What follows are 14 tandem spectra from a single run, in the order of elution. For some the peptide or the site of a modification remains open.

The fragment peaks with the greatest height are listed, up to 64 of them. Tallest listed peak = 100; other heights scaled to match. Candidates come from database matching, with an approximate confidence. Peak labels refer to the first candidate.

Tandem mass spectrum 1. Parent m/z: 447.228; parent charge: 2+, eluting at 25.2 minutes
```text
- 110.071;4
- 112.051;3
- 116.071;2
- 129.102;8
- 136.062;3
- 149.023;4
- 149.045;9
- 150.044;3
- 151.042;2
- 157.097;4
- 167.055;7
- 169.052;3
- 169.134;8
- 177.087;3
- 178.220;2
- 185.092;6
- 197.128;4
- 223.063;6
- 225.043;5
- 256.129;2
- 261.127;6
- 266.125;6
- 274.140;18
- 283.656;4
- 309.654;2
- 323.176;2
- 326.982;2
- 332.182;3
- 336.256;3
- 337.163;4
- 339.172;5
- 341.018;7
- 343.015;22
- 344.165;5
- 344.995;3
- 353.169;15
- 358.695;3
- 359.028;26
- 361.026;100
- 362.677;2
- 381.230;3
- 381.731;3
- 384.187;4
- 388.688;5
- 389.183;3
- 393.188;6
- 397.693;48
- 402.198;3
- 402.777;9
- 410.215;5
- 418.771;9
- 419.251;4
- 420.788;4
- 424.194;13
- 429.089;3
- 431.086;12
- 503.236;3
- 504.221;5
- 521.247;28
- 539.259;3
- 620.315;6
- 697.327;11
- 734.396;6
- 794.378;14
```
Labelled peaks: 110.071 = imm. H | 169.134 = a(2) | 177.087 = y(2) | 197.128 = b(2) | 256.129 = y(3)-H2O | 261.127 = y(5)-H2O++ | 274.140 = y(3) | 337.163 = int. AHQ | 384.187 = y(4)-H2O | 388.688 = y(8)-H2O++ | 389.183 = y(8)-NH3++ | 393.188 = int. PSAH | 397.693 = y(8)++ | 402.198 = y(4) | 424.194 = int. SAHQ | 521.247 = y(5)-H2O | 539.259 = y(5) | 620.315 = b(6) | 697.327 = y(7) | 794.378 = y(8)
Leading candidate: VPSAHQPSA
Conf.: near certain, 99%
Modified residues: none
Chemical formula: C38H60N12O13
Cleavages seen: 6 of 8

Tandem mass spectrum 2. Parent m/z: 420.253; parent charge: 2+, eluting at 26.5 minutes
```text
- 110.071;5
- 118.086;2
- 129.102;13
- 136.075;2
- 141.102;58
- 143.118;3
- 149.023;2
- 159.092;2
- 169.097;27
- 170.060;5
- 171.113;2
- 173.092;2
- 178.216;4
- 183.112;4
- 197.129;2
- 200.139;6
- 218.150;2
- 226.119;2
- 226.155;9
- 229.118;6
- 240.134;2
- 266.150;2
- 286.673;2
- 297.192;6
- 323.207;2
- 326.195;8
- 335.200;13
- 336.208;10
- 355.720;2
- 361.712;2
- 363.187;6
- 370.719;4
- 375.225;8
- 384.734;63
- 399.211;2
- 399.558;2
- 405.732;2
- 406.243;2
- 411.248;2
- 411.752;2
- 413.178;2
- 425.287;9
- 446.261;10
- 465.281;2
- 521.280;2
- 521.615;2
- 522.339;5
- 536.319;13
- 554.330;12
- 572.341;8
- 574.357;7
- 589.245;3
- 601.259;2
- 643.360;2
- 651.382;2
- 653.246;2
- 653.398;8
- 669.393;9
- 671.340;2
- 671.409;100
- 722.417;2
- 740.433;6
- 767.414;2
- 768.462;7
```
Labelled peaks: 118.086 = y(1) | 141.102 = a(2) | 169.097 = b(2) | 200.139 = int. KA | 226.155 = int. PK | 229.118 = y(2)-H2O | 266.150 = b(3) | 297.192 = b(6)++ | 323.207 = int. PPK | 336.208 = y(6)++ | 361.712 = b(7)++ | 375.225 = y(3) | 384.734 = y(7)++ | 411.248 = precursor-H2O++ | 411.752 = precursor-H2O++ isotope | 425.287 = int. PKAK | 446.261 = y(4) | 465.281 = b(5) | 522.339 = int. PPKAK | 554.330 = int. PKAKE | 574.357 = y(5) | 651.382 = int. PPKAKE | 653.398 = y(6)-H2O | 671.409 = y(6) | 722.417 = b(7) | 768.462 = y(7)
Leading candidate: APPKAKEV
Conf.: near certain, 99%
Modified residues: none
Chemical formula: C38H66N10O11
Cleavages seen: 7 of 7

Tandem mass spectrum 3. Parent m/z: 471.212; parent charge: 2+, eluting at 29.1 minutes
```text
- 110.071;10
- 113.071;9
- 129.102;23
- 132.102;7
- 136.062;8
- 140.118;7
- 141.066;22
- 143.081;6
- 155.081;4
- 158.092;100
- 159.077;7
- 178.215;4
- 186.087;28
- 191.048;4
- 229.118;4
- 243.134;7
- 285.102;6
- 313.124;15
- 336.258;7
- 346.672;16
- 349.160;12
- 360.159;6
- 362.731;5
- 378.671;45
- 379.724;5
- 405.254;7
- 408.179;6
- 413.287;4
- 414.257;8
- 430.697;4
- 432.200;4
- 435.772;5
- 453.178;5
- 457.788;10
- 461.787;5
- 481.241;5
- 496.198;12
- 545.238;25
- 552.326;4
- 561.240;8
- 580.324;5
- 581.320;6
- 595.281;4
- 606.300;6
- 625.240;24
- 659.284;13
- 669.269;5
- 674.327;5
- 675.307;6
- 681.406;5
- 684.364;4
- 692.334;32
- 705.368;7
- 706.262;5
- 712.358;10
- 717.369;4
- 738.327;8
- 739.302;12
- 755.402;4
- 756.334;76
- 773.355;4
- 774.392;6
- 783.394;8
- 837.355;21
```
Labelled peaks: 110.071 = imm. H | 132.102 = y(1) | 158.092 = a(2) | 186.087 = b(2) | 243.134 = y(2)-H2O | 285.102 = int. HM[Oxidation] | 346.672 = y(6)-CH4SO++ | 349.160 = int. PNH | 378.671 = y(6)++ | 408.179 = y(3) | 481.241 = y(4)-CH4SO | 496.198 = int. PNHM[Oxidation] | 545.238 = y(4) | 595.281 = y(5)-CH4SO | 625.240 = int. PNHM[Oxidation]E | 659.284 = y(5) | 692.334 = y(6)-CH4SO | 738.327 = y(6)-H2O | 739.302 = y(6)-NH3 | 756.334 = y(6)
Leading candidate: NAPNHM[Oxidation]EL
Conf.: near certain, 99%
Modified residues: oxidation on M6
Chemical formula: C38H60N12O14S
Cleavages seen: 5 of 7

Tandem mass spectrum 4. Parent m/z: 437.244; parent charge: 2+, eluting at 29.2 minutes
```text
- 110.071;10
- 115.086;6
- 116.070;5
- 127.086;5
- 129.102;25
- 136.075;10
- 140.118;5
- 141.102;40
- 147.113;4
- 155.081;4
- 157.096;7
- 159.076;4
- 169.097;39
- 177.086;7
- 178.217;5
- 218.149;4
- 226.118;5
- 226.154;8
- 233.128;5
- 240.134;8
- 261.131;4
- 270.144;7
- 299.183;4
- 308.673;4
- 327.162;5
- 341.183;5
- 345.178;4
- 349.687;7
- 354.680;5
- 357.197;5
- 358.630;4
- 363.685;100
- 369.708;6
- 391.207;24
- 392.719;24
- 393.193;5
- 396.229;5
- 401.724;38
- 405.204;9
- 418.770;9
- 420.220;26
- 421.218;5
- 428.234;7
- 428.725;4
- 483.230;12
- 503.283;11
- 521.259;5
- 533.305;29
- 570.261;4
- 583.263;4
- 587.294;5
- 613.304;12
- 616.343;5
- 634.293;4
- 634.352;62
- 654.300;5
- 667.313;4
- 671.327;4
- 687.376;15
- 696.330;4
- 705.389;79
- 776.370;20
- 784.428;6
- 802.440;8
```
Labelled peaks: 141.102 = a(2) | 169.097 = b(2) | 240.134 = b(3) | 270.144 = int. PAT | 308.673 = y(6)-H2O++ | 341.183 = b(4) | 392.719 = b(8)++ | 401.724 = y(8)++ | 420.220 = y(4) | 428.234 = precursor-H2O++ | 428.725 = precursor-NH3++ | 533.305 = y(5) | 616.343 = y(6)-H2O | 634.352 = y(6) | 687.376 = y(7)-H2O | 705.389 = y(7) | 784.428 = b(8) | 802.440 = y(8)
Leading candidate: APATLSSRA
Conf.: likely, 80%
Other possibilities: APATLASRS - long shot, 20%
More than one peptide fits the precursor and some of the fragments.

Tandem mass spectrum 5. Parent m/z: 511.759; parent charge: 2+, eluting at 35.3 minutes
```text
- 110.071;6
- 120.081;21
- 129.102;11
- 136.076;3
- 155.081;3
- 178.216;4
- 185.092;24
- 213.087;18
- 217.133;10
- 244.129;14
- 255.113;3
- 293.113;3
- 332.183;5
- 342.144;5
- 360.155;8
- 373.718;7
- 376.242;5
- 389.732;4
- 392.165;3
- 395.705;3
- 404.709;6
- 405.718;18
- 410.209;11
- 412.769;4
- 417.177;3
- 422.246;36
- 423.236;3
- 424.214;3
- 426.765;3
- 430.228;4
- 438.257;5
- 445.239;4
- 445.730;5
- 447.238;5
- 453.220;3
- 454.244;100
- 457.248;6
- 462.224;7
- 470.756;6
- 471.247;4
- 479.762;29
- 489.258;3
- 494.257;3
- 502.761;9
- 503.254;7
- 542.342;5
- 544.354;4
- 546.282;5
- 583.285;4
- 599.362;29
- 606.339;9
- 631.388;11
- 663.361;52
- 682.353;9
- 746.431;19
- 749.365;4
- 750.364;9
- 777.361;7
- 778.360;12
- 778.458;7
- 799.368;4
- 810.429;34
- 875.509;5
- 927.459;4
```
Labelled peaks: 120.081 = imm. F | 185.092 = a(2) | 213.087 = b(2) | 332.183 = y(6)++ | 342.144 = b(3)-H2O | 360.155 = b(3) | 373.718 = y(7)-CH4SO++ | 405.718 = y(7)++ | 417.177 = b(4) | 422.246 = y(8)-CH4SO++ | 445.730 = y(8)-NH3++ | 453.220 = b(8)++ | 454.244 = y(8)++ | 479.762 = precursor-CH4SO++ | 489.258 = int. GM[Oxidation]RK | 542.342 = y(5)-CH4SO | 599.362 = y(6)-CH4SO | 606.339 = y(5) | 663.361 = y(6) | 746.431 = y(7)-CH4SO | 810.429 = y(7)
Leading candidate: DPFGGM[Oxidation]RKV
Conf.: near certain, 99%
Modified residues: oxidation on M6
Chemical formula: C44H71N13O13S
Cleavages seen: 5 of 8
Looks chimeric with: M[Oxidation]PFSAGKRI, charge 2, m/z 511.78; its peaks: 392.165 = b(3) | 544.354 = y(5) | 631.388 = y(6) | 778.458 = y(7) | 875.509 = y(8)

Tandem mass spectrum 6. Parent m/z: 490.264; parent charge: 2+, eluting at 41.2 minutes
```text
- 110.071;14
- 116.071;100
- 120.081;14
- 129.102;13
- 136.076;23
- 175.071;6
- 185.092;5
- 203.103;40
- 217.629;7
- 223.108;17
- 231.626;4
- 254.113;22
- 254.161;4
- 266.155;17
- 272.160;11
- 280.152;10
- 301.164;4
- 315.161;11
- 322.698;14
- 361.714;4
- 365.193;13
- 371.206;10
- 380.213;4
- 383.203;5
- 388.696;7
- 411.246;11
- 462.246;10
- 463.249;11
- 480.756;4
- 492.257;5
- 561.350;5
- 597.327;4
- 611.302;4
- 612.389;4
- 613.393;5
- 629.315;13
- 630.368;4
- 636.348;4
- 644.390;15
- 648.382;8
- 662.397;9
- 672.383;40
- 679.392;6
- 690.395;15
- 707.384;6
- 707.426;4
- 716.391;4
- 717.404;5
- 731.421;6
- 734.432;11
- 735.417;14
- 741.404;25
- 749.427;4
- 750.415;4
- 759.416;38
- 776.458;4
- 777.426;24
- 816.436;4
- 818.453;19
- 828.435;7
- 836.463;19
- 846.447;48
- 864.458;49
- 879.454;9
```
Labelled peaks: 116.071 = y(1) | 175.071 = int. SS | 185.092 = y(2)-H2O | 203.103 = y(2) | 231.626 = b(4)-H2O++ | 254.161 = int. PR | 280.152 = b(5)-H2O++ | 365.193 = b(3)-H2O | 380.213 = b(7)-H2O++ | 383.203 = b(3) | 462.246 = b(4)-H2O | 561.350 = int. PRPPI | 597.327 = y(6) | 648.382 = int. PRPPIS | 662.397 = a(6) | 672.383 = b(6)-H2O | 690.395 = b(6) | 735.417 = y(7)-H2O | 749.427 = a(7) | 759.416 = b(7)-H2O | 777.426 = b(7) | 836.463 = a(8) | 846.447 = b(8)-H2O | 864.458 = b(8)
Leading candidate: EPRPPISSP
Conf.: near certain, 99%
Modified residues: none
Chemical formula: C43H70N12O14
Cleavages seen: 4 of 8

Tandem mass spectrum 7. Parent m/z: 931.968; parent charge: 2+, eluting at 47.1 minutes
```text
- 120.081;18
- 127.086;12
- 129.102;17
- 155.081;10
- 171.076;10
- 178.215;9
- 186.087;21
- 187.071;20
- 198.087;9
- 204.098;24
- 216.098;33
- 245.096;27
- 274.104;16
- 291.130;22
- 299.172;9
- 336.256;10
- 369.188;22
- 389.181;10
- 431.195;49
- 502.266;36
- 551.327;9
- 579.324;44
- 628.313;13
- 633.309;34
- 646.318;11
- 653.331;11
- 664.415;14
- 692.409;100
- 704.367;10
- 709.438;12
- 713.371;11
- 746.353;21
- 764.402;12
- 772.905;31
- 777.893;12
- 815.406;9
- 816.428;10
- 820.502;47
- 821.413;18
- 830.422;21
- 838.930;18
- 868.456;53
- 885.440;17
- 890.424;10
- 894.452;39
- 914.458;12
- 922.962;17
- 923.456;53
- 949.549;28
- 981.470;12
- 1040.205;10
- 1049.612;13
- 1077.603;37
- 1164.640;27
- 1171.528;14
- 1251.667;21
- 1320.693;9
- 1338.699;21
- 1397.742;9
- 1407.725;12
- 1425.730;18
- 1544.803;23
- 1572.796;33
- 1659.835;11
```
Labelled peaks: 120.081 = imm. F | 186.087 = y(2)-H2O | 187.071 = y(2)-NH3 | 198.087 = int. QS-H2O | 204.098 = y(2) | 216.098 = int. QS | 274.104 = y(3)-NH3 | 291.130 = y(3) | 369.188 = b(3) | 551.327 = a(5) | 579.324 = b(5) | 664.415 = a(6) | 692.409 = b(6) | 704.367 = b(13)-H2O++ | 713.371 = b(13)++ | 777.893 = b(14)-H2O++ | 820.502 = b(7) | 821.413 = b(15)-H2O++ | 830.422 = b(15)++ | 885.440 = b(16)-H2O++ | 894.452 = b(16)++ | 922.962 = precursor-H2O++ | 923.456 = precursor-NH3++ | 949.549 = b(8) | 1049.612 = a(9) | 1077.603 = b(9) | 1164.640 = b(10) | 1171.528 = y(11) | 1251.667 = b(11) | 1320.693 = b(12)-H2O | 1338.699 = b(12) | 1397.742 = a(13) | 1407.725 = b(13)-H2O | 1425.730 = b(13) | 1544.803 = a(14) | 1572.796 = b(14) | 1659.835 = b(15)
Leading candidate: [Gln->pyro-Glu]-QTRPILKEQSSSSFSQG
Conf.: near certain, 99%
Modified residues: cyclisation to pyroglutamate on the N-terminus
Chemical formula: C79H127N23O29
Cleavages seen: 13 of 16

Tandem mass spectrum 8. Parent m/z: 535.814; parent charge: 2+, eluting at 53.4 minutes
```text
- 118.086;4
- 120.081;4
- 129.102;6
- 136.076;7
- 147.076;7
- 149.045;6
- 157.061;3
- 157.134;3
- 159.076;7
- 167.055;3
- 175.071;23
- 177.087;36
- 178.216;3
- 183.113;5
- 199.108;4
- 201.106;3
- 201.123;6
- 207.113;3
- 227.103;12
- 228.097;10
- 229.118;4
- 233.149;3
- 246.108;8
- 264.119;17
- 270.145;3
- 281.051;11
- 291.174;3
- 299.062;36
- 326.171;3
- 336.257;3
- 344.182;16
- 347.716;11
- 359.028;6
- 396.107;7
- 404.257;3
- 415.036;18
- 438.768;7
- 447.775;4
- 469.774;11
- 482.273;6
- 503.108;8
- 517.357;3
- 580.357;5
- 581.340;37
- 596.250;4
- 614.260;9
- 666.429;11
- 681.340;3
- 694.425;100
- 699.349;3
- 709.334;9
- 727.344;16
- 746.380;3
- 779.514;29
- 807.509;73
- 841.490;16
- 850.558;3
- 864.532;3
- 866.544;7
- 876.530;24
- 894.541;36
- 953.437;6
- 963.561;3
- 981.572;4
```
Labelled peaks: 147.076 = int. SS-CO | 157.061 = int. SS-H2O | 159.076 = y(2)-H2O | 175.071 = int. SS | 177.087 = y(2) | 183.113 = int. IS-H2O | 201.123 = int. IS | 229.118 = int. VE | 246.108 = y(3)-H2O | 264.119 = y(3) | 291.174 = b(5)++ | 326.171 = int. PVE | 347.716 = b(6)++ | 404.257 = b(7)++ | 438.768 = b(8)-H2O++ | 447.775 = b(8)++ | 482.273 = b(4) | 581.340 = b(5) | 666.429 = a(6) | 694.425 = b(6) | 779.514 = a(7) | 807.509 = b(7) | 866.544 = a(8) | 876.530 = b(8)-H2O | 894.541 = b(8) | 963.561 = b(9)-H2O | 981.572 = b(9)
Leading candidate: RPVEVIISSA
Conf.: near certain, 99%
Modified residues: none
Chemical formula: C47H83N13O15
Cleavages seen: 6 of 9

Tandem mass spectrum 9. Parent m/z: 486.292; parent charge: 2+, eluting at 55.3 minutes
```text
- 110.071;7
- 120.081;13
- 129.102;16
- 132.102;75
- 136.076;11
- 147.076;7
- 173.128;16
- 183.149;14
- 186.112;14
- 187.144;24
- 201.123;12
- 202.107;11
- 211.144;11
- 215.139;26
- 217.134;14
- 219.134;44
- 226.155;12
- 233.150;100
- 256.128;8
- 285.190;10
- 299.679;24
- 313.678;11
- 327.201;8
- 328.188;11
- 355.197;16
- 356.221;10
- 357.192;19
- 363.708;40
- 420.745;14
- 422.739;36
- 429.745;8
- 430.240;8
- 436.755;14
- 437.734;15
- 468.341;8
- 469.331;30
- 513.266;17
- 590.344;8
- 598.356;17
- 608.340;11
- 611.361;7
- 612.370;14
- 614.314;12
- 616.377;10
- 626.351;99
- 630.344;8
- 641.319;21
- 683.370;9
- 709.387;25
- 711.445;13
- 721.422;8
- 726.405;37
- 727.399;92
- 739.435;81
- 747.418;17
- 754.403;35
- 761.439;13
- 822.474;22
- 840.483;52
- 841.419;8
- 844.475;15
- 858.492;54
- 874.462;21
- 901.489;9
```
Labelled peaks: 132.102 = y(1) | 183.149 = a(2) | 211.144 = b(2) | 215.139 = y(2)-H2O | 226.155 = int. PK | 233.150 = y(2) | 313.678 = b(6)++ | 420.745 = b(8)++ | 513.266 = int. PKGTE | 598.356 = a(6) | 608.340 = b(6)-H2O | 626.351 = b(6) | 711.445 = a(7) | 721.422 = b(7)-H2O | 739.435 = b(7) | 761.439 = y(7) | 822.474 = b(8)-H2O | 840.483 = b(8) | 858.492 = y(8)
Leading candidate: IPKGTEITI
Conf.: near certain, 99%
Modified residues: none
Chemical formula: C44H78N10O14
Cleavages seen: 5 of 8

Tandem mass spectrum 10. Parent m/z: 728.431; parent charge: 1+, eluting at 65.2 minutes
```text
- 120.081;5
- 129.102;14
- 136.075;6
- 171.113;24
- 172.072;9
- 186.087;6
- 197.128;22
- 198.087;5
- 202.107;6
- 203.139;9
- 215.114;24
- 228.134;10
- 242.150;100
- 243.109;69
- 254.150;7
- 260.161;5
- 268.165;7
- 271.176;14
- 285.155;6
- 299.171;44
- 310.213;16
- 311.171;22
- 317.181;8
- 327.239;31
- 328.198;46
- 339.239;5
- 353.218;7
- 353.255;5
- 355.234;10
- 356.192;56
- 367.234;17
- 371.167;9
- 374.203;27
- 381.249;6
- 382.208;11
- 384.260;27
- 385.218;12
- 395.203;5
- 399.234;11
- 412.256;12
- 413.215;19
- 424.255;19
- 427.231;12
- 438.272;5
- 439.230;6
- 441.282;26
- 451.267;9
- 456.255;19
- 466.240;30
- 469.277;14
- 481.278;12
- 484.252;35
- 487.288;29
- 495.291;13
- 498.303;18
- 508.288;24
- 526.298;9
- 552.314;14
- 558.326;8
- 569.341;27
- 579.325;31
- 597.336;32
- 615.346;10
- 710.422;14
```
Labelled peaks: 171.113 = b(2) | 172.072 = int. GGG | 186.087 = int. GGA | 203.139 = y(2) | 228.134 = int. LGG | 242.150 = b(3) | 243.109 = int. GGGA | 260.161 = y(3) | 285.155 = int. LGGG | 299.171 = y(4)-H2O | 317.181 = y(4) | 327.239 = a(4) | 355.234 = b(4) | 374.203 = y(5) | 384.260 = a(5) | 412.256 = b(5) | 441.282 = a(6) | 451.267 = b(6)-H2O | 469.277 = b(6) | 487.288 = y(6) | 498.303 = a(7) | 508.288 = b(7)-H2O | 526.298 = b(7) | 558.326 = y(7) | 569.341 = a(8) | 579.325 = b(8)-H2O | 597.336 = b(8) | 615.346 = y(8) | 710.422 = precursor-H2O
Leading candidate: LGALGGGAL
Conf.: near certain, 99%
Modified residues: none
Chemical formula: C32H57N9O10
Cleavages seen: 8 of 8

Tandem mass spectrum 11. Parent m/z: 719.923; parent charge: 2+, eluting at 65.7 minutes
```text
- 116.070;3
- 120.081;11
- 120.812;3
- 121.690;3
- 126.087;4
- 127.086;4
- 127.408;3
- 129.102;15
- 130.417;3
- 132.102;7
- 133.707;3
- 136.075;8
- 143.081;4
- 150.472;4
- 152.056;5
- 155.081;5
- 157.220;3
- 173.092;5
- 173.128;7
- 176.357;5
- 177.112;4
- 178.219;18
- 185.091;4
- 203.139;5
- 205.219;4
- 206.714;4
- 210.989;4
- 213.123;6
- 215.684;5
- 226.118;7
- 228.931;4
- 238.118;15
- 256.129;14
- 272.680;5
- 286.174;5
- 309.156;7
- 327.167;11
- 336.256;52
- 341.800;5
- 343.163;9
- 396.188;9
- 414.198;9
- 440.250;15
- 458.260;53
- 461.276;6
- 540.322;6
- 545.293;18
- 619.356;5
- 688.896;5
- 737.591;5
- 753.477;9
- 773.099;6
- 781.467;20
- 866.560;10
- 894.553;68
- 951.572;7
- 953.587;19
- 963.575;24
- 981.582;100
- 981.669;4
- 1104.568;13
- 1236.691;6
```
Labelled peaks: 127.086 = int. PG-CO | 132.102 = y(1) | 143.081 = b(2) | 155.081 = int. PG | 173.092 = int. TA | 185.091 = int. SP | 203.139 = y(2) | 238.118 = int. PGT-H2O | 256.129 = int. PGT | 286.174 = y(3)-H2O | 327.167 = int. PGTA | 343.163 = int. SPGT | 440.250 = y(5)-H2O | 458.260 = y(5) | 540.322 = b(5) | 545.293 = y(6) | 753.477 = a(7) | 781.467 = b(7) | 866.560 = a(8) | 894.553 = b(8) | 953.587 = a(9) | 963.575 = b(9)-H2O | 981.582 = b(9)
Leading candidate: AALQRQLLSPGTAL
Conf.: near certain, 99%
Modified residues: none
Chemical formula: C63H111N19O19
Cleavages seen: 7 of 13

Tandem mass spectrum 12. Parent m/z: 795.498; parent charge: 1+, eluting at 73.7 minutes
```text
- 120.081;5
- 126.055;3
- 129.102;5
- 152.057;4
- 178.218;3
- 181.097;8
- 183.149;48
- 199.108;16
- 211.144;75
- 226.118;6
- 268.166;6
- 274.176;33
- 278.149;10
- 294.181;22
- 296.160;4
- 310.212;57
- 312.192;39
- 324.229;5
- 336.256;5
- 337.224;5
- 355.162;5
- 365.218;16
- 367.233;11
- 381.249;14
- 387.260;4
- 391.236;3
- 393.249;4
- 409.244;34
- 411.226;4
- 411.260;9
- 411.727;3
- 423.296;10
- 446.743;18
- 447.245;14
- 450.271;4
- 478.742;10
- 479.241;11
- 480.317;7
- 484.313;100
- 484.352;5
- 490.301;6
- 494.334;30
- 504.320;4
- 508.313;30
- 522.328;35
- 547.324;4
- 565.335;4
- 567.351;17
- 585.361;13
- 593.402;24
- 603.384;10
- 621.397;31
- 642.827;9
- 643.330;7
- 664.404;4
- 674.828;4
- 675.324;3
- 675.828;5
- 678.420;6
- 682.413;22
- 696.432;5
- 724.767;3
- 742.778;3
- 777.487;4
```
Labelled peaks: 181.097 = int. PT-H2O | 183.149 = a(2) | 199.108 = int. PT | 211.144 = b(2) | 274.176 = y(3) | 278.149 = int. PTP-H2O | 296.160 = int. PTP | 310.212 = int. PIV | 312.192 = b(3) | 367.233 = int. PIVG | 381.249 = a(4) | 387.260 = y(4) | 391.236 = b(4)-H2O | 409.244 = b(4) | 411.260 = int. TPIV | 484.313 = y(5) | 494.334 = a(5) | 504.320 = b(5)-H2O | 508.313 = int. PTPIV | 522.328 = b(5) | 565.335 = int. PTPIVG | 567.351 = y(6)-H2O | 585.361 = y(6) | 593.402 = a(6) | 603.384 = b(6)-H2O | 621.397 = b(6) | 664.404 = y(7)-H2O | 678.420 = b(7) | 682.413 = y(7) | 777.487 = precursor-H2O
Leading candidate: IPTPIVGV
Conf.: near certain, 99%
Modified residues: none
Chemical formula: C38H66N8O10
Cleavages seen: 7 of 7

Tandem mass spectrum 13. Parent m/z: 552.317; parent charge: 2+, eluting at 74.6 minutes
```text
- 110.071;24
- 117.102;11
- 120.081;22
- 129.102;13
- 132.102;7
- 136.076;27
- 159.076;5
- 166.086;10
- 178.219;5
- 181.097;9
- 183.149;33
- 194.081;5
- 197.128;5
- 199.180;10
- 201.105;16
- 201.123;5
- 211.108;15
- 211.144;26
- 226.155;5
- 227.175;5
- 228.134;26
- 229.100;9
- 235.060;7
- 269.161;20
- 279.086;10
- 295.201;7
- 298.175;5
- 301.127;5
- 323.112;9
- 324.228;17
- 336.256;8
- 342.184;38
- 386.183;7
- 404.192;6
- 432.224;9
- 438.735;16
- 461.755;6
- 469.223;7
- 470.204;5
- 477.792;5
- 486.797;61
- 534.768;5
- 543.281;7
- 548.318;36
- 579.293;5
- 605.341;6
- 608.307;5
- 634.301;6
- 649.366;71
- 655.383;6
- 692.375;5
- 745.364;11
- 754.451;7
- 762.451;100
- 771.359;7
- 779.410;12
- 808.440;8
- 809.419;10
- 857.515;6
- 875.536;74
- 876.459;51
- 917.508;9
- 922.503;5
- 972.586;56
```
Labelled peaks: 132.102 = y(1) | 136.076 = imm. Y | 183.149 = int. PL-CO | 199.180 = int. LL-CO | 201.105 = a(2) | 211.144 = int. PL | 227.175 = int. LL | 229.100 = b(2) | 324.228 = int. PLL | 342.184 = b(3) | 477.792 = y(8)-H2O++ | 486.797 = y(8)++ | 548.318 = y(4) | 649.366 = y(5) | 762.451 = y(6) | 875.536 = y(7) | 972.586 = y(8)
Leading candidate: MPLLTPRYI
Conf.: near certain, 99%
Modified residues: none
Chemical formula: C52H86N12O12S
Cleavages seen: 6 of 8

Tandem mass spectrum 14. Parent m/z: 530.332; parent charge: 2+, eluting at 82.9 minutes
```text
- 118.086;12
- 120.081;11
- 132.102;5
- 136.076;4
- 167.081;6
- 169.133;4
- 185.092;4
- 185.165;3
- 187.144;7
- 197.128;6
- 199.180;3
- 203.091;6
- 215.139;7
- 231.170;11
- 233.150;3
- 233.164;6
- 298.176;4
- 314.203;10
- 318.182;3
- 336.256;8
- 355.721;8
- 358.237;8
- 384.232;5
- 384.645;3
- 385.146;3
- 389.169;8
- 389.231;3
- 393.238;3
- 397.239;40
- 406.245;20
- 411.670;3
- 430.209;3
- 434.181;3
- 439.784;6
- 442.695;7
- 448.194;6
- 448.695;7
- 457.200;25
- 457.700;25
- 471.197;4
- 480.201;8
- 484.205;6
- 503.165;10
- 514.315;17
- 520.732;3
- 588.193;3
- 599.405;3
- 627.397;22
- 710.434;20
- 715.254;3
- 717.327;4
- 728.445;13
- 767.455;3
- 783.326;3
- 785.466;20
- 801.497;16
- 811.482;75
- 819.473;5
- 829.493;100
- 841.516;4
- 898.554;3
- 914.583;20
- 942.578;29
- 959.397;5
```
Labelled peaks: 118.086 = y(1) | 120.081 = imm. F | 187.144 = int. LT-CO | 197.128 = int. LT-H2O | 215.139 = int. LT | 231.170 = y(2) | 314.203 = b(5)++ | 355.721 = b(6)-H2O++ | 406.245 = b(7)-H2O++ | 514.315 = b(4) | 599.405 = a(5) | 627.397 = b(5) | 710.434 = b(6)-H2O | 728.445 = b(6) | 801.497 = a(7) | 811.482 = b(7)-H2O | 829.493 = b(7) | 914.583 = a(8) | 942.578 = b(8)
Leading candidate: RPFLLTTIV
Conf.: near certain, 99%
Modified residues: none
Chemical formula: C51H86N12O12
Cleavages seen: 5 of 8

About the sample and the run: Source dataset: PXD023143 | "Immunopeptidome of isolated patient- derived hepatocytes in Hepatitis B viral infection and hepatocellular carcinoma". Species: Homo sapiens. HLA-I immunoprecipitation from isolated hepatocytes; peptides eluted with 0.15% TFA, 10 kDa filtered, C18/HLB desalted; nanoLC (50 cm C18, 2 h gradient) on Orbitrap Fusion Lumos, positive mode, DDA with HCD fragmentation. Recorded for this sample: extract: HLA-I bound peptides (immunoprecipitation). The peptides under study were measured in the absence of a protease digestion step. Which instrument and fragmentation? Orbitrap Fusion Lumos and HCD.